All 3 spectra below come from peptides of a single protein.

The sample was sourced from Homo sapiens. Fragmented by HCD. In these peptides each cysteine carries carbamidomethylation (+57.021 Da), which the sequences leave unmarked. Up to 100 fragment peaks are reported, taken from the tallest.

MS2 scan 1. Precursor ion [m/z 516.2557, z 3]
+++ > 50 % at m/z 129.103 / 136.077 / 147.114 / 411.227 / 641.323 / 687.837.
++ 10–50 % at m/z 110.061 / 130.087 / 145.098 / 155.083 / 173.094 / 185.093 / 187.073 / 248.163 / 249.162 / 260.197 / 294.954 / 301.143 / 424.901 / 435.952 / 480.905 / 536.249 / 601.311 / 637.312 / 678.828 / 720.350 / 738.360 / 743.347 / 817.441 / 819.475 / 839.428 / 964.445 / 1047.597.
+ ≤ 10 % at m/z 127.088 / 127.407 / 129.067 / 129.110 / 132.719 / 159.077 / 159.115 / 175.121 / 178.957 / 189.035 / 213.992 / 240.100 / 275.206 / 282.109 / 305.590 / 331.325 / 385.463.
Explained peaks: 147.114 [y1]; 248.163 [y2]; 411.227 [y3]; 641.323 [y5]; 839.428 [y7]; 637.312 [y10^2]; 687.837 [y11^2]; 738.360 [y12^2]; 173.094 [b2]; 129.103 [y1-18]; 130.087 [y1-17]; 678.828 [y11-18^2]; 155.083 [b2-18]; 145.098 [a2]; 536.249 [internal TYRD]; 136.077 [immonium Y]
Putative peptide: ATTYRDPTTEYTK
Reliability: very strong

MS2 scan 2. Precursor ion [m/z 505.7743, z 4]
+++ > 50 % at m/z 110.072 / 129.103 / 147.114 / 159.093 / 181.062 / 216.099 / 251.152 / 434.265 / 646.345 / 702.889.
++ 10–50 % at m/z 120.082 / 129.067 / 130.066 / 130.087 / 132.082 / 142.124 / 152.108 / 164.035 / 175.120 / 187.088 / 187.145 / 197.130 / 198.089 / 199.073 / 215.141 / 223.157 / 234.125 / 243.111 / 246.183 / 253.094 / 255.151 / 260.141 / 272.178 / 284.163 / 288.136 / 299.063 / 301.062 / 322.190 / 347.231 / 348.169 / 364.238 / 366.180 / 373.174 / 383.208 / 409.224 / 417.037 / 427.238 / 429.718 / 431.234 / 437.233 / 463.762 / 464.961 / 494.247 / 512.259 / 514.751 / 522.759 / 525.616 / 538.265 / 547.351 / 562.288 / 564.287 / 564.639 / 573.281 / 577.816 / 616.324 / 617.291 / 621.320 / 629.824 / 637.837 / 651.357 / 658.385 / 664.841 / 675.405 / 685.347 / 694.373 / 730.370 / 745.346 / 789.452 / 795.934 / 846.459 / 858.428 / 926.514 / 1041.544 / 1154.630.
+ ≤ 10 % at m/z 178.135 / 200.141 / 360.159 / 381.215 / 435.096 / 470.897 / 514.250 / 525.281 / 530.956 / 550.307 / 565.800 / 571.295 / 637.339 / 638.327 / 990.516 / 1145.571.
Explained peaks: 147.114 [y1]; 246.183 [y2]; 347.231 [y3]; 434.265 [y4]; 547.351 [y5]; 675.405 [y6]; 789.452 [y7]; 926.514 [y8]; 463.762 [y8^2]; 1041.544 [y9]; 1154.630 [y10]; 577.816 [y10^2]; 646.345 [y11^2]; 431.234 [y11^3]; 702.889 [y12^2]; 795.934 [y13^2]; 530.956 [y13^3]; 846.459 [y14^2]; 564.639 [y14^3]; 216.099 [b2]; 616.324 [b10^2]; 129.103 [y1-18]; 130.087 [y1-17]; 658.385 [y6-17]; 637.339 [y11-18^2]; 637.837 [y11-17^2]; 694.373 [y12-17^2]; 198.089 [b2-18]; 199.073 [b2-17]; 187.145 [internal LT-28]; 197.130 [internal LT-18]; 215.141 [internal LT]; 223.157 [internal LH-28]; 243.111 [internal NQ]; 251.152 [internal LH]; 253.094 [internal DH]; 260.141 [internal TW-28]; 288.136 [internal TW]; 364.238 [internal LHL]; 366.180 [internal HLD]; 437.233 [internal WLH]; 110.072 [immonium H]; 159.093 [immonium W]
Putative peptide: SQLTWLHLDHNQISTVK
Reliability: very strong

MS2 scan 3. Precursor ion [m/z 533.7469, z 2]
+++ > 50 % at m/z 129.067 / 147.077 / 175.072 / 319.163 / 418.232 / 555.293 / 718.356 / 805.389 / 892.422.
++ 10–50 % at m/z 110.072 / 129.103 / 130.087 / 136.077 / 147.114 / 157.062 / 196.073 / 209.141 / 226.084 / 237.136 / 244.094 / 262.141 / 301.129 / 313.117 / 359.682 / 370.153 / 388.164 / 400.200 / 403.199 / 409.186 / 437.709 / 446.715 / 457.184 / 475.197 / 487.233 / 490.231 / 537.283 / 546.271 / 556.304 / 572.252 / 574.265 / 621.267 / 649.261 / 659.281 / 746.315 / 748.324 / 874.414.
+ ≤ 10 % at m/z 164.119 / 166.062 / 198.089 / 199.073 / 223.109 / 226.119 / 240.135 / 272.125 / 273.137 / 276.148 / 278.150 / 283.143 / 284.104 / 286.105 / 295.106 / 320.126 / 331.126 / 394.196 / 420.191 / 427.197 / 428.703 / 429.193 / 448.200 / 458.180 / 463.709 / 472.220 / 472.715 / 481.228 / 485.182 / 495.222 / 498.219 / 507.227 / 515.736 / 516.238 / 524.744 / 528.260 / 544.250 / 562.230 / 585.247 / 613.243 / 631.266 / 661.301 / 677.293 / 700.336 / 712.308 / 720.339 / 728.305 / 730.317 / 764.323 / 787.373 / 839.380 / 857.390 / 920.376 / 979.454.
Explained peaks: 147.114 [y1]; 262.141 [y2]; 319.163 [y3]; 418.232 [y4]; 555.293 [y5]; 278.150 [y5^2]; 718.356 [y6]; 359.682 [y6^2]; 805.389 [y7]; 403.199 [y7^2]; 892.422 [y8]; 446.715 [y8^2]; 979.454 [y9]; 490.231 [y9^2]; 175.072 [b2]; 649.261 [b6]; 748.324 [b7]; 920.376 [b9]; 129.103 [y1-18]; 130.087 [y1-17]; 537.283 [y5-18]; 787.373 [y7-18]; 394.196 [y7-18^2]; 874.414 [y8-18]; 437.709 [y8-18^2]; 481.228 [y9-18^2]; 157.062 [b2-18]; 244.094 [b3-18]; 331.126 [b4-18]; 730.317 [b7-18]; 147.077 [a2]; 621.267 [a6]; 720.339 [a7]; 524.744 [precursor-18^2]; 209.141 [internal HV-28]; 237.136 [internal HV]; 272.125 [internal VGD]; 273.137 [internal YH-28]; 301.129 [internal YH]; 370.153 [internal SYH-18]; 388.164 [internal SYH]; 400.200 [internal YHV]; 409.186 [internal HVGD]; 475.197 [internal SSYH]; 487.233 [internal SYHV]; 110.072 [immonium H]; 136.077 [immonium Y]
Putative peptide: SSSSYHVGDK
Reliability: very strong

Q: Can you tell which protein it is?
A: Leucine-rich repeat transmembrane neuronal protein 2 (LRRTM2, O43300).

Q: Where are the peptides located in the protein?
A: SQLTWLHLDHNQISTVK (85-101), ATTYRDPTTEYTK (371-383), SSSSYHVGDK (386-395).

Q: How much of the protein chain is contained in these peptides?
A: Covered residues: 40/516 (8%).